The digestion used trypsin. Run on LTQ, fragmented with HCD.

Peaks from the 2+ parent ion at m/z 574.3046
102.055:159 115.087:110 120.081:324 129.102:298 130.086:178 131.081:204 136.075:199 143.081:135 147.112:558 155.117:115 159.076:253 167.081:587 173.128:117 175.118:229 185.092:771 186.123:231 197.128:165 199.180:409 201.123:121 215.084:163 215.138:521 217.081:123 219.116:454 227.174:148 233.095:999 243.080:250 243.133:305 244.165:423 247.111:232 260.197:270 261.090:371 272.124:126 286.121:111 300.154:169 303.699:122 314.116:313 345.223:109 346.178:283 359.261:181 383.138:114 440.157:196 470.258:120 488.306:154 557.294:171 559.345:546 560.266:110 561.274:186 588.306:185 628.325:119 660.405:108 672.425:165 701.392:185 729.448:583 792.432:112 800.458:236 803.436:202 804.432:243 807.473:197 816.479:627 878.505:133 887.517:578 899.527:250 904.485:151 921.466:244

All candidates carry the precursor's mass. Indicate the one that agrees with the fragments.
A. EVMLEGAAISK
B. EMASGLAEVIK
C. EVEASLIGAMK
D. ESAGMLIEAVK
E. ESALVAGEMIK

B, that is, EMASGLAEVIK.

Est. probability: 0.99
Marked peaks: 102.055 -> a1, 129.102 -> y1-H2O, 130.086 -> y1-NH3, 147.112 -> y1, 233.095 -> a2, 243.080 -> b2-H2O, 260.197 -> y2, 261.090 -> b2, 300.154 -> int. AEV, 314.116 -> b3-H2O, 359.261 -> y3, 488.306 -> y4, 559.345 -> y5, 672.425 -> y6, 729.448 -> y7, 816.479 -> y8, 887.517 -> y9